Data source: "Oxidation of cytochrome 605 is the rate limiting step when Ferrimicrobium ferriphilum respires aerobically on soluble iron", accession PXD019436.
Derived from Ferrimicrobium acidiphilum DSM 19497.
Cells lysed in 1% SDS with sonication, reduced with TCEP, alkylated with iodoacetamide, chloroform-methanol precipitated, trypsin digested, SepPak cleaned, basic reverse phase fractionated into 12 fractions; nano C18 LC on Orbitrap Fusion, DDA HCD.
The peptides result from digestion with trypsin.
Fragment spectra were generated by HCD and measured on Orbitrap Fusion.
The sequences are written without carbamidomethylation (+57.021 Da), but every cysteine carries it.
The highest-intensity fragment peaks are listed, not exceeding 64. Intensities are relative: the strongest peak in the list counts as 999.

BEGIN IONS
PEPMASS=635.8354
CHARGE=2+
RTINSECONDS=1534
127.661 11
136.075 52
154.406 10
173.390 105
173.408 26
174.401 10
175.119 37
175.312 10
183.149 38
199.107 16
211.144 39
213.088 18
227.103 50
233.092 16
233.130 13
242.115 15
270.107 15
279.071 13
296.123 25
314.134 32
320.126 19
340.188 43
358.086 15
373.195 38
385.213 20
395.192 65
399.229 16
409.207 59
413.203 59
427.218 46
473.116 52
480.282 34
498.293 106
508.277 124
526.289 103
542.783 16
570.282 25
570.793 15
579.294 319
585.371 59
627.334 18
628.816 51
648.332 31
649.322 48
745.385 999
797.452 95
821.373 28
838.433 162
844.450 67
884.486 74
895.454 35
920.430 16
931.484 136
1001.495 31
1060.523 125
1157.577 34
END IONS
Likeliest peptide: LPESVPGTTVDR (99%)
Chemical formula: C54H91N15O20
Calculated monoisotopic mass: 1269.6565 Da
Precursor error: -0.2 ppm
Explained intensity: 68%
Backbone bonds with an ion: 7 of 11
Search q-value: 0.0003
Protein: Beta-ketoadipyl-CoA thiolase (pcaF1, A0A0D8FWB8)
Location: 76-87
Protein's organism: Ferrimicrobium acidiphilum
Cleavage: one end was not made by the enzyme
Stretches of unproven order: G7-D11
Explained peaks: y(7)+ (745.39), y(11)++ (579.29), y(9)+ (931.48), y(10)+ (1060.52), b(5)-H2O+ (508.28), a(5)+ (498.29), b(5)+ (526.29), y(8)+ (844.45), int PESV (413.20), b(4)-H2O+ (409.21), int PE (227.10), b(4)+ (427.22), b(3)+ (340.19), b(2)+ (211.14), a(2)+ (183.15), y(7)++ (373.20), y(1)+ (175.12), y(11)+ (1157.58), int PES (314.13), y(6)+ (648.33), y(11)-H2O++ (570.28), int PES-H2O (296.12), int PE-CO (199.11)